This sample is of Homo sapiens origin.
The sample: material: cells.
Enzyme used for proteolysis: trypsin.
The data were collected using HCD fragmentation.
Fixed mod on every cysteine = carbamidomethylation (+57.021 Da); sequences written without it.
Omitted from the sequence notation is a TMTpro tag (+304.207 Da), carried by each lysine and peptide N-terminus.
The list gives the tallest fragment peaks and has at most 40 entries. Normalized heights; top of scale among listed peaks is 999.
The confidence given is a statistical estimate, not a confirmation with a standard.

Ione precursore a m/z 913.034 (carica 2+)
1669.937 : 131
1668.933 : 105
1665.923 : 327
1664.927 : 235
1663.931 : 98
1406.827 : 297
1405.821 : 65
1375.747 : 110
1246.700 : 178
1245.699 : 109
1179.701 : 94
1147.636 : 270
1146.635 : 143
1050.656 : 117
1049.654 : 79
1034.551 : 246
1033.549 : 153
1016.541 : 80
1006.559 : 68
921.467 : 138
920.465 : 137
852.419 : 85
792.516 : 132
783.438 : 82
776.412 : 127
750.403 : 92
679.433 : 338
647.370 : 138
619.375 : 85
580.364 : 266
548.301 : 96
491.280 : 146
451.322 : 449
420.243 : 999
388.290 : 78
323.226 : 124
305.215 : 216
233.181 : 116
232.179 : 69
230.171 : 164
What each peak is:
y1	451.322
y2	580.364
y3	679.433
y4	792.516
y7	1049.654
y11	1405.821
b1	420.243
b2	491.280
b3	548.301
b4	647.370
b5	776.412
b7	920.465
b8	1033.549
b9	1146.635
b10	1245.699
a4	619.375
whole tag	305.215
b7 13C	921.467
Putative peptide: N(+0.98)AGVEGSLIVEK
Match probability: 99%
Modified residues: deamidation on N1 | Calculated mass: 1824.0490 Da | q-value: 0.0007 | From protein: 60 kDa heat shock protein, mitochondrial (HSPD1, P10809) | Protein positions: 482-493 | Precursor neutral mass: 1824.053 Da